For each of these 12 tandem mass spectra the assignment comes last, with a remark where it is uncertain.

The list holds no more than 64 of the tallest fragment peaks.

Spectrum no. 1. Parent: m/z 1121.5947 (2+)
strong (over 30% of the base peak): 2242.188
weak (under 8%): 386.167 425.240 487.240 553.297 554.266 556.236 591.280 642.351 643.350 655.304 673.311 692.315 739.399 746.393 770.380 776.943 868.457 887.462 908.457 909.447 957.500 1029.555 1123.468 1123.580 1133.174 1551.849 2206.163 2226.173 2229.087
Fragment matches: [(868.457, "y7"), (1551.849, "y14"), (887.462, "b10"), (673.311, "b8-H2O"), (770.380, "b9-H2O"), (2242.188, "parent")]
Candidates, best first:
1) VSGTSASTPVFGGILSLINEHR - 60%

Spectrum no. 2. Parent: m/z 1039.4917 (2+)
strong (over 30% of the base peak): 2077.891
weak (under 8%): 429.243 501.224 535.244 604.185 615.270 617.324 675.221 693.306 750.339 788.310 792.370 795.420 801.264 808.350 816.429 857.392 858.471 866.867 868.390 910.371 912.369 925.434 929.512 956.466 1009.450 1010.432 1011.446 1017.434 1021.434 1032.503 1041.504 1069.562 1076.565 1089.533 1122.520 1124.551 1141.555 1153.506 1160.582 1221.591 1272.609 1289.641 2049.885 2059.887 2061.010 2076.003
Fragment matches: [(535.244, "y5"), (750.339, "y7"), (910.371, "y8"), (1009.450, "y9"), (1122.520, "y10"), (1221.591, "y11"), (925.434, "y17^2"), (857.392, "b8"), (956.466, "b9"), (1069.562, "b10")]
Candidates, best first:
1) DILSN[Deamidated]GQQVLVC[Carbamidomethyl]SQEGSSR - 80%
2) DILSNGQ[Deamidated]QVLVC[Carbamidomethyl]SQEGSSR - 5%
3) DILSNGQQ[Deamidated]VLVC[Carbamidomethyl]SQEGSSR - 5%
The doubt is over which residue is modified.
Taxon: Homo sapiens

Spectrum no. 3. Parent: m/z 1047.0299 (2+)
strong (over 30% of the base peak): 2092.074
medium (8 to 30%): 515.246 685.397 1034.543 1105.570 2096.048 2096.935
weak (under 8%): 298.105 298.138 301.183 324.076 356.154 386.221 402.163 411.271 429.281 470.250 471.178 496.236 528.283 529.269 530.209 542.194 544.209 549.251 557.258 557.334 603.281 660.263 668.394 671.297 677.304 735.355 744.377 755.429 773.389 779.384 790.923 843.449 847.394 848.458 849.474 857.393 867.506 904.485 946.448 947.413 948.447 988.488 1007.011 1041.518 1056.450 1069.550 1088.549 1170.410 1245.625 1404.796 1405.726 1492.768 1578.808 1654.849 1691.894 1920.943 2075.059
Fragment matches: [(301.183, "y3"), (429.281, "y4"), (557.334, "y5"), (685.397, "y6"), (848.458, "y7"), (1034.543, "y8"), (1105.570, "y9"), (1578.808, "y13"), (1691.894, "y14"), (402.163, "b4"), (515.246, "b5"), (988.488, "b9"), (411.271, "y4-H2O"), (1088.549, "y9-NH3"), (298.105, "b3-NH3"), (671.297, "b7-H2O"), (857.393, "b8-H2O"), (1041.518, "b10-H2O")]
Candidates, best first:
1) [Formyl]-ASQSISSWLAWYQQKPGK - 55%
2) AS[Formyl]QSISSWLAWYQQKPGK - 20%
3) ASQS[Formyl]ISSWLAWYQQKPGK - 10%
The doubt is over which residue is modified.
Taxon: Homo sapiens

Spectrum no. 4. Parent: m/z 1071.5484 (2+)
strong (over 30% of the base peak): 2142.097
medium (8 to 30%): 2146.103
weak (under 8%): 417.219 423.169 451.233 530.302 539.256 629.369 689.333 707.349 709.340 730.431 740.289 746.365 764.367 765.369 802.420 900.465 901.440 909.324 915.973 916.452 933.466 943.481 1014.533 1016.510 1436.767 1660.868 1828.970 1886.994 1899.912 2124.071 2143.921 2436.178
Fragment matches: [(901.440, "y9"), (1014.533, "y10"), (802.420, "y17^2"), (1660.868, "y18"), (1828.970, "y20"), (943.481, "y21^2"), (539.256, "b7"), (707.349, "b9"), (764.367, "b10"), (689.333, "b9-H2O"), (746.365, "b10-H2O"), (2142.097, "parent")]
Candidates, best first:
1) GAQGPAGPAGPPGLIGEQ[Deamidated]GISGPR - 60%

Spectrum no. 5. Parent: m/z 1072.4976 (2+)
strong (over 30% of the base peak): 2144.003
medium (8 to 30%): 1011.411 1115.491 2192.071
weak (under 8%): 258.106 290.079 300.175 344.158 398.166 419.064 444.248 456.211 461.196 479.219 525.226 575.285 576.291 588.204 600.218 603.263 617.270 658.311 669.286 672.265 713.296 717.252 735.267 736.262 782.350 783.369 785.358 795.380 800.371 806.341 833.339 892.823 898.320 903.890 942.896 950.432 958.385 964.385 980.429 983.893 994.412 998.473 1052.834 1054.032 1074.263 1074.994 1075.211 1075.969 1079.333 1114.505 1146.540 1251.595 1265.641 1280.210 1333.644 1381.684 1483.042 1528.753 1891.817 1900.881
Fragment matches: [(617.270, "y5"), (833.339, "y7"), (1146.540, "y10"), (1528.753, "y14"), (456.211, "b4"), (713.296, "b6"), (998.473, "b9"), (1381.684, "b13-NH3"), (2144.003, "parent")]
Candidates, best first:
1) TPEQC[Carbamidomethyl]PSVVSLLSESYNPH - 60%

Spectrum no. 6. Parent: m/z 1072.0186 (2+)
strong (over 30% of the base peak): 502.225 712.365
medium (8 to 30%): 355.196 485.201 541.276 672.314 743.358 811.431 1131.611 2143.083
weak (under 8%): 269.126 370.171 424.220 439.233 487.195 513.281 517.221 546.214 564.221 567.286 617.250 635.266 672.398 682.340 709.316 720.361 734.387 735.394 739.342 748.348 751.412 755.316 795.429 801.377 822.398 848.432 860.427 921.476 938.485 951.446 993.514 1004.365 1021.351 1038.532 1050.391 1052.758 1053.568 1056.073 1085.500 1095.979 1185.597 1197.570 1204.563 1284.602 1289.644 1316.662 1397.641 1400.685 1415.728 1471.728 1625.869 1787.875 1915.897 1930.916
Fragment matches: [(439.233, "y3"), (567.286, "y4"), (751.412, "y6"), (1038.532, "y9"), (1185.597, "y10"), (1400.685, "y13"), (1471.728, "y14"), (355.196, "b3"), (541.276, "b4"), (672.314, "b5"), (743.358, "b6"), (734.387, "y6-NH3"), (513.281, "a4"), (517.221, "int. QWMA")]
Candidates, best first:
1) [Delta:H(2)C(2)]-SLQWMAGGTFTGEALQYTR - 90%
Precursor error: +1.0 ppm
Bond coverage: 9 of 18
Taxon: Homo sapiens

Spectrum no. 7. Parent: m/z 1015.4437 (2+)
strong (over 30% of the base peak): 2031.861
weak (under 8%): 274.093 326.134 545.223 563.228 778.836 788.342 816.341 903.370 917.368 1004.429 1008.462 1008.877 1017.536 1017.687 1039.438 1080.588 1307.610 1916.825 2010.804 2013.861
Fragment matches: [(326.134, "y3"), (1008.462, "y9"), (563.228, "b6"), (545.223, "b6-H2O"), (816.341, "b9-H2O"), (903.370, "b10-H2O"), (1004.429, "b11-H2O")]
Candidates, best first:
1) TSESGTPSSSTPQENTISGY - 60%

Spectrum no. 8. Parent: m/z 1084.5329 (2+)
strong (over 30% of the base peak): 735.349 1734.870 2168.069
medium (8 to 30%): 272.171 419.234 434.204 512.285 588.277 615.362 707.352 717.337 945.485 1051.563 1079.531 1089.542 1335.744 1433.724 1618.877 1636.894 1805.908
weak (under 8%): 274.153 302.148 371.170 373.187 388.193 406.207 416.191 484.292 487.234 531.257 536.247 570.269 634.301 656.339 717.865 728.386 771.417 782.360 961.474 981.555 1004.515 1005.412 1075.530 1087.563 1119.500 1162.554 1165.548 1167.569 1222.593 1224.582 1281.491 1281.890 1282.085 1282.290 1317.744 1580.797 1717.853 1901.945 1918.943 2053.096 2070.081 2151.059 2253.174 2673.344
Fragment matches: [(272.171, "y2"), (615.362, "y5"), (782.360, "y6"), (1079.531, "y9"), (1433.724, "y13"), (1580.797, "y14"), (1734.870, "y16"), (1805.908, "y17"), (434.204, "b5"), (531.257, "b6"), (588.277, "b7"), (735.349, "b8"), (945.485, "b10"), (1089.542, "b12"), (771.417, "y7-H3PO4"), (981.555, "y9-H3PO4"), (1335.744, "y13-H3PO4"), (1636.894, "y16-H3PO4"), (1717.853, "y16-NH3"), (1901.945, "y19-H2O"), (416.191, "b5-H2O"), (570.269, "b7-H2O"), (717.337, "b8-H2O"), (406.207, "a5"), (707.352, "a8"), (1075.530, "parent-H2O^2"), (2168.069, "parent"), (302.148, "int. PGF"), (373.187, "int. APGF"), (512.285, "int. PGFPL")]
Candidates, best first:
1) TFGGAPGFPLGSPLSS[Phospho]PVFPR - 98%
Molecular formula: C99H147N24O29P
Precursor error: +0.4 ppm
Bond coverage: 10 of 20
Taxon: Homo sapiens

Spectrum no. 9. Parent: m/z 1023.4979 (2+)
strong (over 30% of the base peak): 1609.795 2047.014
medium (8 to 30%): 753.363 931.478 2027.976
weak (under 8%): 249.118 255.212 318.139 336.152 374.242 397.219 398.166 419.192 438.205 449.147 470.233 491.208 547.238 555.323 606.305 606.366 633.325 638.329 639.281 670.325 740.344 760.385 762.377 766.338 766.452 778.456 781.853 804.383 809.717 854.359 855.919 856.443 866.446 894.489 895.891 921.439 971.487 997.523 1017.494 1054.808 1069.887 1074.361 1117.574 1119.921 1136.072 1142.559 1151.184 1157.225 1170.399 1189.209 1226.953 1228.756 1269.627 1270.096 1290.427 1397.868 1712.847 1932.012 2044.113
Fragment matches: [(638.329, "y5"), (753.363, "y6"), (866.446, "y7"), (1142.559, "y9"), (1609.795, "y14"), (855.919, "y15^2"), (336.152, "b3"), (633.325, "b6"), (670.325, "y11-NH3^2"), (318.139, "b3-H2O"), (419.192, "b4-H2O")]
Candidates, best first:
1) TSFTPVGDVFELN[Deamidated]FMNVK - 85%
Molecular formula: C94H140N20O29S
Precursor error: -0.2 ppm
Bond coverage: 7 of 17
Taxon: Homo sapiens

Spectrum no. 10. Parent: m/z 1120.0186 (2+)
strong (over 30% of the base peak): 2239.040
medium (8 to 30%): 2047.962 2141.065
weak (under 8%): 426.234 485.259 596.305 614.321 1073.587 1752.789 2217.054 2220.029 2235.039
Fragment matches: [(2239.040, "parent")]
Candidates, best first:
1) GYGYGQGAGTLSTDKGES[Phospho]LGIK - 20%
2) GYGYGQGAGTLS[Phospho]TDKGESLGIK - 15%
3) GYGYGQGAGTLST[Phospho]DKGESLGIK - 10%
4) GYGYGQGAGT[Phospho]LSTDKGESLGIK - 5%
The doubt is over which residue is modified.

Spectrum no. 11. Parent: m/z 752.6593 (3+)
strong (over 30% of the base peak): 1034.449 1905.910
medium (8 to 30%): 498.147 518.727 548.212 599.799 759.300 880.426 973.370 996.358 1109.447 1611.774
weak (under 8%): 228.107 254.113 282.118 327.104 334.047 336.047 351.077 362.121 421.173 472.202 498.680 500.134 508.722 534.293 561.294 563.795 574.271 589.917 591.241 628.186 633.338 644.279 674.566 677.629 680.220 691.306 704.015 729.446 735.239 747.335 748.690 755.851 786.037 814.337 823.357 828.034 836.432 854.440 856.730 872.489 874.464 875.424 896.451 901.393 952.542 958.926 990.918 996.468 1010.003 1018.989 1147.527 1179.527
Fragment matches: [(1034.449, "y8"), (1147.527, "y9"), (574.271, "y9^2"), (755.851, "y12^2"), (1611.774, "y13"), (1905.910, "y15"), (351.077, "b2"), (498.147, "b3"), (996.358, "b7"), (1109.447, "b8"), (990.918, "b15^2"), (508.722, "y8-H2O^2"), (747.335, "y12-NH3^2"), (334.047, "b2-NH3"), (628.186, "b4-NH3"), (759.300, "int. PEDC[Carbamidomethyl]KE")]
Candidates, best first:
1) C[Cysteinyl]QFFTYSLLPEDC[Carbamidomethyl]KEEK - 85%
Molecular formula: C98H146N22O33S3
Precursor error: -1.1 ppm
Bond coverage: 8 of 16
Taxon: Homo sapiens

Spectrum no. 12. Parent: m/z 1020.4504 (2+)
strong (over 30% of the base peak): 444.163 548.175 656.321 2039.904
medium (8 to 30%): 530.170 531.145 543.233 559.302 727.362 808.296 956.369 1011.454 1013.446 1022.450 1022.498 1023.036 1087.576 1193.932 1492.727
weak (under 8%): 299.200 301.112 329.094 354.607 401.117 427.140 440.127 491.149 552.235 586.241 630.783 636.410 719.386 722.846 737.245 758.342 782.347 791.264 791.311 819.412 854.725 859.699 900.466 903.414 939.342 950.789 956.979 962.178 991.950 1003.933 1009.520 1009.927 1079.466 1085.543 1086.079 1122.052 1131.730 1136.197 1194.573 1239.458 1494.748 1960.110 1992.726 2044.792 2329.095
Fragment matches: [(444.163, "y3"), (543.233, "y4"), (656.321, "y5"), (727.362, "y6"), (1085.543, "y10"), (1492.727, "y13"), (991.950, "y17^2"), (548.175, "b5"), (808.296, "b7"), (427.140, "y3-NH3"), (903.414, "y16-NH3^2"), (401.117, "b4-H2O"), (530.170, "b5-H2O"), (531.145, "b5-NH3"), (791.264, "b7-NH3"), (1011.454, "parent-H2O^2"), (2039.904, "parent")]
Candidates, best first:
1) GC[Carbamidomethyl]SNEPYFGSLTALVC[Carbamidomethyl]QH - 90%
Molecular formula: C87H130N24O29S2
Precursor error: -0.7 ppm
Bond coverage: 8 of 17
Taxon: Homo sapiens
Peptide ends: one end was not made by the enzyme

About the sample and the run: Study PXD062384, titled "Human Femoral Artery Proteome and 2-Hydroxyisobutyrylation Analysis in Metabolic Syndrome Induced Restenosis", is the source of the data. Species sampled: Homo sapiens. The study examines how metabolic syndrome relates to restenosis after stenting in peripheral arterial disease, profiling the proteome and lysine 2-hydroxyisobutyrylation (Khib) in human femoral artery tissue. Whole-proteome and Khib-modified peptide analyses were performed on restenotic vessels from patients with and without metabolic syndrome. Proteins were subjected to digestion with trypsin. Which instrument? timsTOF Pro. Fragments with a clear isotope pattern were recalculated as singly charged ions.